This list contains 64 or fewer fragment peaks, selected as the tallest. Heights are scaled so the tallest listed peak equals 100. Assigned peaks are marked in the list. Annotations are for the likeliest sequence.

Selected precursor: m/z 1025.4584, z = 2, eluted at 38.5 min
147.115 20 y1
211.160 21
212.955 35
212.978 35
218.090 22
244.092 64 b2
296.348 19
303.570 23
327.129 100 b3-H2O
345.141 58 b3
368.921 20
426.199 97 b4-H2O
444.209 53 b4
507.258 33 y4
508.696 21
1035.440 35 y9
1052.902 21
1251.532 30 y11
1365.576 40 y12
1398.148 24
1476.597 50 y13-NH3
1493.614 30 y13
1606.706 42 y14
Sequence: DQTVIQNTDGNNNEAW(diox)AK
Certainty: high
Elemental formula: C83H128N26O35
Theoretical neutral mass: 2048.9035 Da
Matched intensity: 73%
Source protein: Serotransferrin (TF, Q29443)
Protein positions: 561-578
Neutral mass: 2048.902 Da
Stretches of unproven order: D1-Q2, T8-D9, G10-E14, A15-A17

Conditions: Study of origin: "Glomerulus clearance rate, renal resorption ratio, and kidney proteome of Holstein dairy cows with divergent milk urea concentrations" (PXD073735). This one is from Bos taurus. Proteins were subjected to digestion with trypsin. Data acquired on Q Exactive HF.